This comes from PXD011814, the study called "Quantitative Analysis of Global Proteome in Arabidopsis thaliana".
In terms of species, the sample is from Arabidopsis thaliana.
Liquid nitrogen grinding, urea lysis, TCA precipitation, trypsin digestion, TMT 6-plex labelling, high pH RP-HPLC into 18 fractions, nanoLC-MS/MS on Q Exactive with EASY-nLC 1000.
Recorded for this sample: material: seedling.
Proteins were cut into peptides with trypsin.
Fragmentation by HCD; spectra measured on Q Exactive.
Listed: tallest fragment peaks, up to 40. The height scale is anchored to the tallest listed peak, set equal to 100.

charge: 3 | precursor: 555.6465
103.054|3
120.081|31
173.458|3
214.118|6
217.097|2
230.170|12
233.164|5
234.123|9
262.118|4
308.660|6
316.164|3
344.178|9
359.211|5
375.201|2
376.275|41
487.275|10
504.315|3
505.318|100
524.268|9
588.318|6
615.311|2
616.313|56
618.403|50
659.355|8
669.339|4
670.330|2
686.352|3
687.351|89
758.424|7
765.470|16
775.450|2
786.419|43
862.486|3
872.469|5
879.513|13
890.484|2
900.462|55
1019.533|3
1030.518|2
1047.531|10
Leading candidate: (+229.16)-EQEAVNFLEK(+229.16)
ID confidence: very high
Modified residues: a TMT 6/10/11-plex tag on the N-terminus and a TMT 6/10/11-plex tag on K10 | Chemical formula: C69[13C]8H123N15[15N]2O23 | Intensity explained: 92% | Cleavages seen: 9 of 9 | Observed mass: 1663.918 Da | Residues the ladder does not order: none
Marked peaks:
* 505.318 = y2
* 687.351 = b4
* 616.313 = b3
* 900.462 = b6
* 618.403 = y3
* 786.419 = b5
* 376.275 = y1
* 120.081 = Imm-F
* 765.470 = y4
* 879.513 = y5
* 230.170 = whole tag
* 487.275 = b2
* 1047.531 = b7
* 234.123 = int NF-CO
* 659.355 = a4
* 758.424 = a5
* 588.318 = a3
* 214.118 = int VN
* 359.211 = b1
* 872.469 = a6
* 669.339 = b4-H2O
* 262.118 = int NF
* 862.486 = y5-NH3
* 1019.533 = a7
* 375.201 = int NFL
* 670.330 = b4-NH3